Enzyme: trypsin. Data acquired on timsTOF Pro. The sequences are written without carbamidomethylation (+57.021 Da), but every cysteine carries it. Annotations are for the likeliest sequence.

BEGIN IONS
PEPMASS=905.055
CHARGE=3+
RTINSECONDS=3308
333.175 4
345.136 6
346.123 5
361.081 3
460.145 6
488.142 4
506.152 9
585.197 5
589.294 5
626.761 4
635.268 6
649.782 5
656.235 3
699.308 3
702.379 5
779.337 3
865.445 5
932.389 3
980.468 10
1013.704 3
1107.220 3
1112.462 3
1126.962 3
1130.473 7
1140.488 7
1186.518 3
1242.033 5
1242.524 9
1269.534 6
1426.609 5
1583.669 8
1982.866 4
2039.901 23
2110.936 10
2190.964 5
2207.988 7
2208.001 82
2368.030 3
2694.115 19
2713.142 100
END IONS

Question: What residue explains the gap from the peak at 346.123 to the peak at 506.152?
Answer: For a gap of 160.029, the match is cysteine (C) with carbamidomethylation, with residue mass 160.031.

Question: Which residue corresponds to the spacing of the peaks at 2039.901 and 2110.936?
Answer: Subtraction gives 71.035, which matches the residue mass of alanine (A) (71.037).

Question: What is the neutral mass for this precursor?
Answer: Neutral mass: 2712.143 Da; formula: (m/z − 1.00728) × 3.

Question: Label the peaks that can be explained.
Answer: 333.175 (y(3) +ADK), 589.294 (y(5) +QQ), 702.379 (y(6) +L), 865.445 (y(7) +Y), 980.468 (y(8) +D), 1140.488 (y(9) +C), 1269.534 (y(10) +E), 635.268 (y(10)(2+)), 699.308 (y(11)(2+) +Q), 1583.669 (y(12) +W), 1982.866 (y(16)), 2039.901 (y(17) +G), 2110.936 (y(18) +A), 2208.001 (y(19) +P), 2368.030 (y(20) +C), 1242.033 (y(21)(2+) +D), 346.123 (b(3) +ETD), 506.152 (b(4) +C), 1130.473 (b(11)), 1126.962 (b(19)(2+)), 626.761 (y(10)-NH3(2+)), 2190.964 (y(19)-NH3), 488.142 (b(4)-H2O), 585.197 (b(5)-H2O), 656.235 (b(6)-H2O), 1112.462 (b(11)-H2O), 649.782 (b(12)-H2O(2+)), 1426.609 (b(13)-H2O), 2713.142 (precursor), 1242.524 (y(21)(2+) 13C)

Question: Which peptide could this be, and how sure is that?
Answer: ETDCPAGGDKVWQECDYLQQADK (high, 99%)

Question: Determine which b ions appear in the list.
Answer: b3, b4, b11 and b19.